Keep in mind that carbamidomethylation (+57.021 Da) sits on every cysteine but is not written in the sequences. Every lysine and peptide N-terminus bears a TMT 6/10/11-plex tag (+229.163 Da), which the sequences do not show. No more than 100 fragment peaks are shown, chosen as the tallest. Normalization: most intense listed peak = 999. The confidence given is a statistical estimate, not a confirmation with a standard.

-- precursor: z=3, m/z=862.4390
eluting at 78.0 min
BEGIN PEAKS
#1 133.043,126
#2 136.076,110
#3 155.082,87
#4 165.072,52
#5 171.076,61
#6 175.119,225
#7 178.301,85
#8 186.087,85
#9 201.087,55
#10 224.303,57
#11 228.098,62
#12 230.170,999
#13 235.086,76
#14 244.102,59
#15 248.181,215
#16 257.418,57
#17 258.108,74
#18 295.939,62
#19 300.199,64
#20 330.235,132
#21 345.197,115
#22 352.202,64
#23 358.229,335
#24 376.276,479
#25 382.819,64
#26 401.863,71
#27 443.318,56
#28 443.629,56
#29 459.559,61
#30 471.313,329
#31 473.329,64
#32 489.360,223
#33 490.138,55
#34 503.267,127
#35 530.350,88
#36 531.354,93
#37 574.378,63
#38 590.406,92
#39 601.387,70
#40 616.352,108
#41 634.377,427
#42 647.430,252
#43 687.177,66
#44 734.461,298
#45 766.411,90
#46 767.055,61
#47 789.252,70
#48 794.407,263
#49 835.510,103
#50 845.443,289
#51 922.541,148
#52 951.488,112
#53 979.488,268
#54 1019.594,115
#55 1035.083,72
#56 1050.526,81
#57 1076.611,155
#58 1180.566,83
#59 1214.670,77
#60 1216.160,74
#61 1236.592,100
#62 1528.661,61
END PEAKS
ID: QLYCGQAEGGSEGPSTSGTLK, probability 0.99
Chemical formula: C103[13C]8H179N27[15N]2O39S
Theoretical neutral mass: 2584.2845 Da
Share of listed intensity explained: 65%
Protein: Band 3 anion transport protein (Slc4a1, P04919)
Location: 212-232
Protein's organism: Mus musculus
Peptide ends: one end was not made by the enzyme
Order not shown by the fragments: G5-Q6, E8-G9, G10-E12
Identified fragments: 376.28 y1; 489.36 y2; 590.41 y3; 647.43 y4; 734.46 y5; 835.51 y6; 922.54 y7; 1019.59 y8; 1076.61 y9; 358.23 b1; 471.31 b2; 634.38 b3; 794.41 b4; 979.49 b6; 1050.53 b7; 1236.59 b9; 330.24 a1; 443.32 a2; 766.41 a4; 951.49 a6; 155.08 internal GP; 186.09 internal GQ; 201.09 internal AE; 258.11 internal AEG; 133.04 immonium C(cam); 136.08 immonium Y; 230.17 tag ion

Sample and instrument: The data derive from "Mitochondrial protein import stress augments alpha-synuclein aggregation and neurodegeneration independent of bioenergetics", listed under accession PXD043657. The origin of the sample is Mus musculus. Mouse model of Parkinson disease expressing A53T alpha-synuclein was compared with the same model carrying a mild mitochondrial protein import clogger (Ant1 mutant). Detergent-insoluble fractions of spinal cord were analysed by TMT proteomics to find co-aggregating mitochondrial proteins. Recorded for this sample: material: spinal cord, Triton X-100 insoluble fraction; extract: 0.5% Triton X-100 insoluble fraction. Proteins were proteolysed with trypsin. Recorded on Orbitrap Fusion Lumos.